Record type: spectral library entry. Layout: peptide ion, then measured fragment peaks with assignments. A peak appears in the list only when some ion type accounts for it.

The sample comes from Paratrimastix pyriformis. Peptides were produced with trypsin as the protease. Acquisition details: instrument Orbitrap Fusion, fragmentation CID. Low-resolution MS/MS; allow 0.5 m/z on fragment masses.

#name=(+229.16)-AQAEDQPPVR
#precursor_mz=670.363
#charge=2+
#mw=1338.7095
| m/e | I | assignment |
| ---: | ---: | ---: |
| 744.27 | 100 | b(5) |
| 596.23 | 95 | y(5) |
| 872.41 | 21 | b(6) |
| 629.22 | 10 | b(4) |
| 468.27 | 10 | y(4) |
| 579.29 | 8 | y(5)-17 |
| 661.48 | 8 | precursor-18^2+ |
| 597.36 | 7 | y(5) 13C |
| 429.27 | 6 | b(2) |
| 911.44 | 5 | y(8) |
| 711.30 | 5 | y(6) |
| 451.28 | 5 | y(4)-17 |
| 1039.47 | 4 | y(9) |
| 500.30 | 3 | b(3) |
| 301.20 | 3 | b(1) |
| 273.28 | 2 | a(1) |
| 840.42 | 2 | y(7) |
| 1165.54 | 2 | b(9) |
| 371.29 | 2 | y(3) |
| 401.29 | 1 | a(2) |
$$$$
Chance of being right: 0.99

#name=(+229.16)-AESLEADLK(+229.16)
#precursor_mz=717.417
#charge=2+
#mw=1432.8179
| m/e | I | assignment |
| ---: | ---: | ---: |
| 489.33 | 100 | y(2) |
| 945.39 | 94 | b(7) |
| 708.38 | 22 | precursor-18^2+ |
| 759.40 | 21 | b(5) |
| 675.34 | 18 | y(4) |
| 1004.59 | 17 | y(7) |
| 804.50 | 17 | y(5) |
| 430.27 | 15 | b(2) |
| 604.47 | 13 | y(3) |
| 376.22 | 13 | y(1) |
| 630.31 | 11 | b(4) |
| 517.18 | 10 | b(3) |
| 1058.71 | 10 | b(8) |
| 830.39 | 10 | b(6) |
| 1133.73 | 8 | y(8) |
| 946.54 | 6 | b(7) 13C |
| 917.61 | 6 | y(6) |
| 301.29 | 6 | b(1) |
| 676.48 | 4 | y(4) 13C |
| 273.29 | 3 | a(1) |
| 490.40 | 3 | y(2) 13C |
| 786.51 | 3 | y(5)-18 |
| 499.32 | 2 | b(3)-18 |
$$$$
Chance of being right: 0.99